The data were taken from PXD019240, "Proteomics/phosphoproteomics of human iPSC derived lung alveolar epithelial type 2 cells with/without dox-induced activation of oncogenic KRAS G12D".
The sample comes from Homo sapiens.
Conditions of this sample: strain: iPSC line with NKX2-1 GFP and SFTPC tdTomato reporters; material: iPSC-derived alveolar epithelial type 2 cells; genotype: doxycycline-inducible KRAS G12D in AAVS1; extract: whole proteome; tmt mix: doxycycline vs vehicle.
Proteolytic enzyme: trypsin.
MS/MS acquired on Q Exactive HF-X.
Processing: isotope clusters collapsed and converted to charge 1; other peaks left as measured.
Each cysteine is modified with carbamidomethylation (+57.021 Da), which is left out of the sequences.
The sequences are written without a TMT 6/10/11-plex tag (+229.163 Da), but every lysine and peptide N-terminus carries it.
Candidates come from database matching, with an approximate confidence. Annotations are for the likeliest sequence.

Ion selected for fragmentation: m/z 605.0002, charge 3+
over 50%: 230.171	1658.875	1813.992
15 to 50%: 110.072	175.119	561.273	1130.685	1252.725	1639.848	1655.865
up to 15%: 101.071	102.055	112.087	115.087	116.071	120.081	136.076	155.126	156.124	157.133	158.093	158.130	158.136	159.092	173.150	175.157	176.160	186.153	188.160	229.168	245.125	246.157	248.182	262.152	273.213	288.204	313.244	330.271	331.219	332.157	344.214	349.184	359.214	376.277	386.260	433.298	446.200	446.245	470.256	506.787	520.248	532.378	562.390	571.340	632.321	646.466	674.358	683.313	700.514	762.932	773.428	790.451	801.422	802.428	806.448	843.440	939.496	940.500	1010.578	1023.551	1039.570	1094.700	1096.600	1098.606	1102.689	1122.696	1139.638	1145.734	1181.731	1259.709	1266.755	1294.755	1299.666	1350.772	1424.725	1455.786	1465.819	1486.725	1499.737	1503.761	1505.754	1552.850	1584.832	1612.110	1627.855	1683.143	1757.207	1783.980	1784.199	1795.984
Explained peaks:
- 175.119: y1
- 262.152: y2
- 349.184: y3
- 520.248: y5
- 683.313: y6
- 1139.638: y8
- 1252.725: y9
- 359.214: b1
- 446.245: b2
- 561.273: b3
- 674.358: b4
- 773.428: b5
- 1130.685: b6
- 1350.772: b8
- 158.093: y1-NH3
- 245.125: y2-NH3
- 332.157: y3-NH3
- 446.200: y4-NH3
- 1023.551: y7-NH3
- 331.219: a1
- 1102.689: a6
- 102.055: immonium E
- 112.087: immonium R-NH3
- 136.076: immonium Y
- 230.171: cleaved tag
Best hit: ESDLVKYGNSSR
Chance of being right: 0.99
Mass error: +0.2 ppm
Share of listed intensity explained: 36%
Taxon: Homo sapiens
Observed mass: 1811.979 Da
Order not fixed by the main ion series: none